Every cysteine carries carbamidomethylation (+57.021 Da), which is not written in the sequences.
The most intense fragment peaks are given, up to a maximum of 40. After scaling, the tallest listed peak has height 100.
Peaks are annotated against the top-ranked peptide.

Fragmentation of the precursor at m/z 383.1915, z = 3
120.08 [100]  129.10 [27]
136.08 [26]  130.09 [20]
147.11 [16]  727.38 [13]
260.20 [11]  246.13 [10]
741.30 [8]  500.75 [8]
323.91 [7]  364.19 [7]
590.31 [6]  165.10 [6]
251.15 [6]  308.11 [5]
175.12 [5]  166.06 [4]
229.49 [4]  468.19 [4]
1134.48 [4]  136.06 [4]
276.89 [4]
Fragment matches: 147.11 y1, 260.20 y2, 590.31 y5, 727.38 y6, 364.19 y6(2+), 500.75 y8(2+), 308.11 b2, 129.10 y1-H2O, 130.09 y1-NH3, 741.30 b6-H2O, 251.15 int IH, 120.08 F immonium
Putative peptide: FCIHSNEIK
ID confidence: confident
Intensity explained: 74%
Backbone bonds with an ion: 6 of 8
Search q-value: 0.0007

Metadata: The peptides result from digestion with trypsin. Tandem mass spectra were obtained by HCD.